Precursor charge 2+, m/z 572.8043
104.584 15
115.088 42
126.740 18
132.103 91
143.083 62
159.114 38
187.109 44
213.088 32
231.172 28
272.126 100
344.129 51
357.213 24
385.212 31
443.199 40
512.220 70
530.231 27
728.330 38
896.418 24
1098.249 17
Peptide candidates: {"AAELPDMVSVL": "99%"}
Modifications: none; Formula: C50H85N11O17S; Matched intensity: 85%; Observed mass: 1143.594 Da
Peak assignments:
104.584 15 unassigned
115.088 42 a2
126.740 18 unassigned
132.103 91 y1
143.083 62 b2
159.114 38 internal VS-CO
187.109 44 internal VS
213.088 32 internal PD
231.172 28 y2
272.126 100 b3
344.129 51 internal PDM
357.213 24 a4
385.212 31 b4
443.199 40 internal PDMV
512.220 70 unassigned
530.231 27 internal PDMVS
728.330 38 b7
896.418 24 b9-H2O
1098.249 17 unassigned

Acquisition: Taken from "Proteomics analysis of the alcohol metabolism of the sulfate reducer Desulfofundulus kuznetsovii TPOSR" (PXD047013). Sample organism: Desulfofundulus sp. TPOSR. Cell pellets sonicated in Tris-HCl, reduced (DTT), denatured (urea), alkylated (acrylamide), protein aggregation capture on magnetic beads, trypsin digestion, C8 cleanup; nanoLC C18 50 min gradient, Orbitrap Exploris 480 MS/MS, label-free quantification. Sample conditions: strain: TPOSR (DSM 110707); genome: GCF_011393055.1; material: cells; treatment: methanol (20 mM) as electron donor; time: mid-exponential phase. Proteins were proteolysed with trypsin. Recorded with HCD fragmentation (instrument: Orbitrap Exploris 480).